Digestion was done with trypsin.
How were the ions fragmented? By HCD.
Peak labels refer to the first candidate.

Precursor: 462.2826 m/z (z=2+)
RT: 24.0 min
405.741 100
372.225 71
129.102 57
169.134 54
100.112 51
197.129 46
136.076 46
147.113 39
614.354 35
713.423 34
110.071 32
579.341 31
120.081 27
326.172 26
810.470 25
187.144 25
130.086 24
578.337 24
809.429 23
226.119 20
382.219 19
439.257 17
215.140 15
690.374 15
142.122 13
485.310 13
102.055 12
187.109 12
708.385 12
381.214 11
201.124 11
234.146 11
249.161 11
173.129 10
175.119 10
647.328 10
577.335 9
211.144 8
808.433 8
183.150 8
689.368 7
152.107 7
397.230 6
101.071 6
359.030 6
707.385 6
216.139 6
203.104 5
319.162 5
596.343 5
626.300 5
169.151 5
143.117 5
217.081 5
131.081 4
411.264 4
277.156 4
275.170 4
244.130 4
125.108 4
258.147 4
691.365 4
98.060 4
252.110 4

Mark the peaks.
147.113: y1 +K
275.170: y2 +Q
372.225: y3 +P
485.310: y4 +I
614.354: y5 +E
713.423: y6 +V
810.470: y7 +P
405.741: y7^2+
211.144: b2 +IP
439.257: b4 +VE
129.102: y1-H2O
130.086: y1-NH3
258.147: y2-NH3
596.343: y5-H2O
397.230: y7-NH3^2+
183.150: a2
411.264: a4
326.172: PVE internal
101.071: Q immonium
102.055: E immonium

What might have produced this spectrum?
IPVEIPQK, probability 99%

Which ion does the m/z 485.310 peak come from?
m/z 485.310 = y4; the last 4 residues (IPQK), charge 1+.

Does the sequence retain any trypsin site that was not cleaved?
Missed cleavages: none.

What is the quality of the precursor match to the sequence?
The calculated m/z equals 462.2817; accordingly, the error equals +2.0 ppm.